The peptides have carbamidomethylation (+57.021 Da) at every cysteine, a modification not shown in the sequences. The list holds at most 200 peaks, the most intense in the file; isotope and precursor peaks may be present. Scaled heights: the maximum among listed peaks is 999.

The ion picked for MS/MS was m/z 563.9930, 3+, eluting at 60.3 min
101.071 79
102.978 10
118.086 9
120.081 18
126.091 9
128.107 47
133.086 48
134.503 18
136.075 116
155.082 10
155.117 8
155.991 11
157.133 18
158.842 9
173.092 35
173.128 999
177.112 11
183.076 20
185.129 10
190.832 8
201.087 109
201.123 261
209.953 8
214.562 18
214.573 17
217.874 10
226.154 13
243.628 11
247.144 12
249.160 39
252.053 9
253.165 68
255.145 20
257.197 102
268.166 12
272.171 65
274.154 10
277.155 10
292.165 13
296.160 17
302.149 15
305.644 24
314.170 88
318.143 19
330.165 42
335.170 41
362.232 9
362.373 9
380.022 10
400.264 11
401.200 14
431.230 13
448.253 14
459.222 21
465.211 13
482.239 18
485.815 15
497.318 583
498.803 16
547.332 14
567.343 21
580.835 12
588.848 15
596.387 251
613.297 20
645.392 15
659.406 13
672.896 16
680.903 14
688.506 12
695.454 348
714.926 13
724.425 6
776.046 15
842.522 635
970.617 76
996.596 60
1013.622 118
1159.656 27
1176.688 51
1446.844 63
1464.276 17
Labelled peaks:
y2 272.171
y3 400.264
y4 497.318
y4^2 249.160
y5 596.387
y6 695.454
y7 842.522
y8 1013.622
y9 1176.688
y9^2 588.848
y10^2 645.392
y11^2 680.903
b2 201.123
b3 330.165
b4 401.200
y2-17 255.145
y8-17 996.596
y8-17^2 498.803
y9-17 1159.656
a2 173.128
internal AL-28 157.133
internal EA-28 173.092
internal EA-18 183.076
internal AL 185.129
internal EA 201.087
internal PK 226.154
internal FV 247.144
internal LY 277.155
internal EAL-18 296.160
internal EAL 314.170
internal YK[Carbamyl] 335.170
internal LYK[Carbamyl] 448.253
internal YK[Carbamyl]F 482.239
imm F 120.081
imm Y 136.075
Leading candidate: TVEALYK[Carbamyl]FVVPKPR (prob. 90%)
Molecular formula: C80H128N20O20
Theoretical neutral mass: 1688.9614 Da
Error: -2.5 ppm
Intensity explained: 81%
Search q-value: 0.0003
Protein match: Solute carrier family 25 member 3 (Slc25a3, Q8VEM8)
Stretches of unproven order: T1-V2, P13-R14

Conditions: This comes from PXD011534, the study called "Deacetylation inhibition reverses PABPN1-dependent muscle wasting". Species of origin: Mus musculus. Experimental condition: genotype: PABPN1 knockdown (shRNA); extract: acetyl-lysine peptide enrichment. Proteins were proteolysed with trypsin. MS/MS acquired on Q Exactive.